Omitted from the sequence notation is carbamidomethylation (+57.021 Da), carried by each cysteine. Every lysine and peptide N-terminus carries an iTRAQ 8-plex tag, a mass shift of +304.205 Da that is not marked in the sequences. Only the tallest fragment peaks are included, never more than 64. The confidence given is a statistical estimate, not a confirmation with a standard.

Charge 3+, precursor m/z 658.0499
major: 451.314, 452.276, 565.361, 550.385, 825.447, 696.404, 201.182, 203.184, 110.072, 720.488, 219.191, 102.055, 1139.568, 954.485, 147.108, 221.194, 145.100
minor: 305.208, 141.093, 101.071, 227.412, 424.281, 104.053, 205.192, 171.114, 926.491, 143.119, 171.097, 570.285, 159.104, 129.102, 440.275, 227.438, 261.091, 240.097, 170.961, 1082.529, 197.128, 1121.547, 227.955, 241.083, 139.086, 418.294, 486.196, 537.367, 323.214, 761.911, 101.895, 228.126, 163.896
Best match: FIMEEQGLGLVK 0.99
Modified residues: only the fixed ones
Elemental formula: C76[13C]14H150N20[15N]2O24S
Mass error: -2.3 ppm
Bonds covered: 10 of 11
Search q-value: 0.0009
Stretches of unproven order: G9-L10
Ion assignments:
m/z 101.071: immonium Q
m/z 102.055: immonium E
m/z 104.053: immonium M
m/z 143.119: int. GL-CO
m/z 171.114: int. GL
m/z 261.091: int. ME
m/z 424.281: a1+
m/z 451.314: y1+
m/z 452.276: b1+
m/z 537.367: a2+
m/z 550.385: y2+
m/z 565.361: b2+
m/z 696.404: b3+
m/z 720.488: y4+
m/z 825.447: b4+
m/z 926.491: a5+
m/z 954.485: b5+
m/z 1082.529: b6+
m/z 1121.547: b7-H2O+
m/z 1139.568: b7+

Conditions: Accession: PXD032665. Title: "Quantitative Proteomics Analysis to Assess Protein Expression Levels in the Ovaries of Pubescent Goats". The sample under study is from Capra hircus. Recorded for this sample: strain: Anhui white goat; material: ovary; itraq mix: prepubertal and pubertal ovaries. Proteins were proteolysed with trypsin. What were the spectra measured on? Q Exactive HF.